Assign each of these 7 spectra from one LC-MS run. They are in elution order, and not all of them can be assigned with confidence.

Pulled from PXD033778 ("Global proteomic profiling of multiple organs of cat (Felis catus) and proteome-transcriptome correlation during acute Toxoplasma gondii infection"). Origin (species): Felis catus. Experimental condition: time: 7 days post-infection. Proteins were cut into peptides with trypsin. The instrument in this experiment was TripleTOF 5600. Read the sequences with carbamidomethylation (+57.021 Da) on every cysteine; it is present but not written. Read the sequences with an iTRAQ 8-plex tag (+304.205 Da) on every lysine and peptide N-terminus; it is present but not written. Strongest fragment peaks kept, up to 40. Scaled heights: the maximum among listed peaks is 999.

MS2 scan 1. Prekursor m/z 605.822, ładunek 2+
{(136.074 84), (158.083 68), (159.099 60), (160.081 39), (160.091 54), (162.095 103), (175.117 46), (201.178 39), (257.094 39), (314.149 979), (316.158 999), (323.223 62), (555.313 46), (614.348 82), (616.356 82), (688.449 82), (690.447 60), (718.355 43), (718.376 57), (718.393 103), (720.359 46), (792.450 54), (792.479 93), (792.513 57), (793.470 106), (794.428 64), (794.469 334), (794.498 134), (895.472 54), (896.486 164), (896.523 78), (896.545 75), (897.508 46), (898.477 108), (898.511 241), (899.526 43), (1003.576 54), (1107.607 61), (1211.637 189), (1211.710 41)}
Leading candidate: no peptide assigned

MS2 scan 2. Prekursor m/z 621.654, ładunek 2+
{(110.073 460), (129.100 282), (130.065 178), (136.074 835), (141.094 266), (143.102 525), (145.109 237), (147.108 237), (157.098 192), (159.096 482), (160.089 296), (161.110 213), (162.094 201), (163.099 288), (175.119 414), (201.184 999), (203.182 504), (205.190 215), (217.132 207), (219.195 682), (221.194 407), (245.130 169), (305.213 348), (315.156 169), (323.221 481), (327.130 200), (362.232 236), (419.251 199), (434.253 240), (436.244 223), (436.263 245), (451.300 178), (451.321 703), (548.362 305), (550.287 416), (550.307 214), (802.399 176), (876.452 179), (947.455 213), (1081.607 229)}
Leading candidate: no confident match

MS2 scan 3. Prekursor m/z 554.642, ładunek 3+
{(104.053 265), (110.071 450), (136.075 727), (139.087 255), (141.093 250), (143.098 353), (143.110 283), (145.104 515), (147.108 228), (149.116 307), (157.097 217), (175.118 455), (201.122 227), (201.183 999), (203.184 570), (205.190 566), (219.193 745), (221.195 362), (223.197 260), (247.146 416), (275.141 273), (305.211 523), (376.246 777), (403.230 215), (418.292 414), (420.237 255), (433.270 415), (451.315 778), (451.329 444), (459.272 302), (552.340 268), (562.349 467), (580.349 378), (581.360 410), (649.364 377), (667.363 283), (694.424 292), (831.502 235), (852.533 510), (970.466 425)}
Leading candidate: AGFSMGDLQK - medium, 80%
Annotated peaks: 104.053 (imm. M), 305.211 (intact tag), 376.246 (b(1)), 433.270 (b(2)), 451.315 (y(1)), 552.340 (a(3)), 562.349 (y(2)-NH3), 580.349 (b(3)), 649.364 (b(4)-H2O), 667.363 (b(4)), 970.466 (b(7))

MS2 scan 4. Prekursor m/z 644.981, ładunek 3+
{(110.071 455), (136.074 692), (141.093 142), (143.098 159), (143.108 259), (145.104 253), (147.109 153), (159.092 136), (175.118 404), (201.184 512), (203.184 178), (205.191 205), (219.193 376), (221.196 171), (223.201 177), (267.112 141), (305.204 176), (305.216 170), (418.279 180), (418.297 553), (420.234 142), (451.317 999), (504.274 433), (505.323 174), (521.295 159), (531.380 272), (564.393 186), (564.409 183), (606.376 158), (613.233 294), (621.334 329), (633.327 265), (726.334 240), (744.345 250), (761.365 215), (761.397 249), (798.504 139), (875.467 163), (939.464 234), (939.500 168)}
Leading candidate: not identified

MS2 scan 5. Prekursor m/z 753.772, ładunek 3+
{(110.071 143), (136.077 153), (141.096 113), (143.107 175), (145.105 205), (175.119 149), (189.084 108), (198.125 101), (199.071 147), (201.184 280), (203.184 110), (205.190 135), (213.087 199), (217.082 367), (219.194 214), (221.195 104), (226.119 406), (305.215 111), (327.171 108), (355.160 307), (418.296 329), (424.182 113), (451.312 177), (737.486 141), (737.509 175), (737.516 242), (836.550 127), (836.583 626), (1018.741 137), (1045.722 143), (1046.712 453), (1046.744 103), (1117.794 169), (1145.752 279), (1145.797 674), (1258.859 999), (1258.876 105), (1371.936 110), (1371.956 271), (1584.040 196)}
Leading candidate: KVPLVLLPDPQESES - fairly high, 90%
Modified residues: only the fixed ones
Formula: C88[13C]14H171N23[15N]2O31
Monoisotopic mass: 2258.2983 Da
Cleavages seen: 7 of 14
Annotated peaks: 217.082 (y(2)-H2O), 305.215 (intact tag), 355.160 (int PQE), 737.516 (b(1)), 836.583 (b(2)), 1046.712 (b(4)), 1117.794 (a(5)), 1145.797 (b(5)), 1258.876 (b(6)), 1371.956 (b(7)), 1584.040 (b(9))

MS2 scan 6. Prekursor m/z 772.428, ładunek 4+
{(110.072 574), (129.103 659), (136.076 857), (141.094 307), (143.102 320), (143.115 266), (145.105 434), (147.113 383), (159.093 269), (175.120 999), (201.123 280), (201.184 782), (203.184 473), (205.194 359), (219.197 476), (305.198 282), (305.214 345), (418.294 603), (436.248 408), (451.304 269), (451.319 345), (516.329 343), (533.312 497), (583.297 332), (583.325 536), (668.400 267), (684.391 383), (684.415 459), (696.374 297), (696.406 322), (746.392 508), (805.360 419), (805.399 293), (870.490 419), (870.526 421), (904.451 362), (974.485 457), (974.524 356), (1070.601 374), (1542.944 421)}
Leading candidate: none found

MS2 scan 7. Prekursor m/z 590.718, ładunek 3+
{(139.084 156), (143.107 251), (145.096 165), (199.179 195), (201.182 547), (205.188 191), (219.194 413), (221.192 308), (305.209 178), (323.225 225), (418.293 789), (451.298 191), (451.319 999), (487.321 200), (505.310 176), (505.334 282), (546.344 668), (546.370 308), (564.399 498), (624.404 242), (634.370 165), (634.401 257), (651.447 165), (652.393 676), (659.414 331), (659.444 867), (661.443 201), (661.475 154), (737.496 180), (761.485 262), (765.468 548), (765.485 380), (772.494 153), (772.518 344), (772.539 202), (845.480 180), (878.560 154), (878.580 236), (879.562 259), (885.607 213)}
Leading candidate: LSFLLLQSIK - fairly high, 95%
Modified residues: only the fixed ones
Formula: C70[13C]14H144N18[15N]2O20
Monoisotopic mass: 1769.1276 Da
Cleavages seen: 8 of 9
Annotated peaks: 418.293 (b(1)), 451.319 (y(1)), 487.321 (b(2)-H2O), 505.334 (b(2)), 564.399 (y(2)), 624.404 (a(3)), 634.401 (y(3)-NH3), 651.447 (y(3)), 652.393 (b(3)), 761.485 (y(4)-H2O), 765.485 (b(4)), 878.560 (b(5))